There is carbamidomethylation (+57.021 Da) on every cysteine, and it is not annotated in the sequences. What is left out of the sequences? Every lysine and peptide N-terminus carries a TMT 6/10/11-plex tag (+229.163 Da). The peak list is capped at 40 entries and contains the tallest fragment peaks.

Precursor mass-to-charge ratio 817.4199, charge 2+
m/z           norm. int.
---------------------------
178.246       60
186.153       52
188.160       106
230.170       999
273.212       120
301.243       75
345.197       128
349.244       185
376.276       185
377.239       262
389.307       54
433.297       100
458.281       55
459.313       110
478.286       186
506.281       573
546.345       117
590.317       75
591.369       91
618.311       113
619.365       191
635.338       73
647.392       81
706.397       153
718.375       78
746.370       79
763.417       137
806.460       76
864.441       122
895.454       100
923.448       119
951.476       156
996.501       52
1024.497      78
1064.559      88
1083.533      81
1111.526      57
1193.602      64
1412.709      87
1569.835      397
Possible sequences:
  FELSGCTSM[Oxidation]K 0.99
Mods: oxidation on M9
Calculated mass: 1632.8257 Da
Measured neutral mass: 1632.825 Da
Residues whose order the peaks leave open: none
Fragment annotation:
y(1): 376.276
b(1): 377.239
b(2): 506.281
b(3): 619.365
b(4): 706.397
b(5): 763.417
b(6): 923.448
b(7): 1024.497
b(8): 1111.526
y(2)-CH4SO: 459.313
y(3)-CH4SO: 546.345
y(4)-CH4SO: 647.392
y(6)-CH4SO: 864.441
y(7)-CH4SO: 951.476
y(8)-CH4SO: 1064.559
y(9)-CH4SO: 1193.602
a(1): 349.244
a(2): 478.286
a(3): 591.369
a(6): 895.454
a(7): 996.501
a(8): 1083.533
intact tag: 230.170

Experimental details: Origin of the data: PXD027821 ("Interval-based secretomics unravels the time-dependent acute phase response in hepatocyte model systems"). The sample analysed here came from Homo sapiens. The sample: material: secretome (cell culture supernatant). The protease used was trypsin. Instrument of acquisition: Q Exactive.